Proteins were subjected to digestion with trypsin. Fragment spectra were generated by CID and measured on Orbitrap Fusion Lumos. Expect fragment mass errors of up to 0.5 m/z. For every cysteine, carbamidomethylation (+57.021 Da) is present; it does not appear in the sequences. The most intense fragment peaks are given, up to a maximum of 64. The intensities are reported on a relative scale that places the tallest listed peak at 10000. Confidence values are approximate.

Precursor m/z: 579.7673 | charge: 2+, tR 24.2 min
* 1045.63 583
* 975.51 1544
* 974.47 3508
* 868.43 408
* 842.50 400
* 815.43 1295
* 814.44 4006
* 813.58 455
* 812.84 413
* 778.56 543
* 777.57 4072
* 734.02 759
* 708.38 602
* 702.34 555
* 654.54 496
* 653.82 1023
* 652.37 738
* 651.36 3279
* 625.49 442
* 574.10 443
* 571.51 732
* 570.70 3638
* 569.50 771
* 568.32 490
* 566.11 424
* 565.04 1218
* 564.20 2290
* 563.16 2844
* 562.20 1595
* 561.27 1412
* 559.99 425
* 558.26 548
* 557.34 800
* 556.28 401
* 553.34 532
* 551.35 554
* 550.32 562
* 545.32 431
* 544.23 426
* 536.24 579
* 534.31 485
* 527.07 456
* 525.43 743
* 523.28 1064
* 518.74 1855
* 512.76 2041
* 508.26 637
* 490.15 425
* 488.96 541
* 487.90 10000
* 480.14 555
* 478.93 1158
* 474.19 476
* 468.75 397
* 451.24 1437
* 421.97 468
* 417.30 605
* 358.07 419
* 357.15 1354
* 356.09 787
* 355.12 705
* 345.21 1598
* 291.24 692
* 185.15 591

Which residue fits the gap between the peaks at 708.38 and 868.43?
Measured gap 160.05 versus residue mass 160.03: a match to cysteine (C) with carbamidomethylation.

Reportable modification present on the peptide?
The answer is no.

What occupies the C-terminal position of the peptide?
Lysine, symbol K.

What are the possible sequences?
1. LACYSLCSGK | near certain, 99%

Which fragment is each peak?
ion	m/z
y8^2	487.90
y7	814.44
parent-H2O^2	570.70
y8	974.47
y6	651.36
b3	345.21
y8 13C	975.51
y4	451.24
y7 13C	815.43
y8-H2O^2	478.93
y9^2	523.28
y6 13C	652.37
y3	291.24
b4	508.26
b6	708.38
b2	185.15
y9	1045.63
b7	868.43

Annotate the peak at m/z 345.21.
You are looking at b3 at m/z 345.21, which corresponds to the first 3 residues (LAC), charge 1+.

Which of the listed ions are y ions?
y3, y4, y6, y7, y8 and y9.

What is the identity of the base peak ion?
The peak at m/z 487.90 is assigned to y8^2, which represents the last 8 residues (CYSLCSGK), charge 2+.